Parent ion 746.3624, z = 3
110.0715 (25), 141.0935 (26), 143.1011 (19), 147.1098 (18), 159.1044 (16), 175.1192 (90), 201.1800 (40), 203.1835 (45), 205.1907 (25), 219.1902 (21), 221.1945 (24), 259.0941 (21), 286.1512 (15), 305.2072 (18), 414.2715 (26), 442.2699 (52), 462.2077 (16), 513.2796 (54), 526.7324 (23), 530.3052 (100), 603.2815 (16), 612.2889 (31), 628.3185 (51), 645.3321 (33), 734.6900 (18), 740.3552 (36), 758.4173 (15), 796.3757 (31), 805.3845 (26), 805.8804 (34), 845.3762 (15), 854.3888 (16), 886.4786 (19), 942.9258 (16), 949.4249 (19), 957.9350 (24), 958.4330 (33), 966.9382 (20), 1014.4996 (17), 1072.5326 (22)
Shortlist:
* [+304.2054]-HADSVAELGEQIDNLQR, carrying a potassium ion in place of a proton (+37.956 Da) at an undetermined site (90%)
Measured neutral mass: 2236.065 Da
Annotated peaks: 110.07 [H immonium], 175.12 [y1], 286.15 [y2-17], 414.27 [a1], 442.27 [b1], 513.28 [y4-17], 526.73 [b7(2+)], 530.31 [y4], 645.33 [y5], 740.36 [b11(2+)], 758.42 [y6], 796.38 [y14-18(2+)], 805.38 [y14(2+)], 805.88 [y14(2+) 13C], 845.38 [b13-18(2+)], 854.39 [b13(2+)], 886.48 [y7], 1072.53 [y9]

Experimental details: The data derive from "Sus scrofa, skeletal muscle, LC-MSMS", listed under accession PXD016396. The sample was prepared from Sus scrofa domesticus. Conditions of this sample: run type: fraction series; strain: Duroc x Landrace x Large White crossbred; material: longissimus dorsi skeletal muscle; multiplexed diets: control (1.31% lysine), lysine deficiency (0.83% lysine), lysine rescue, pooled reference; fraction: 10. Protease: trypsin. The instrument in this experiment was Orbitrap Fusion; ions were fragmented by HCD.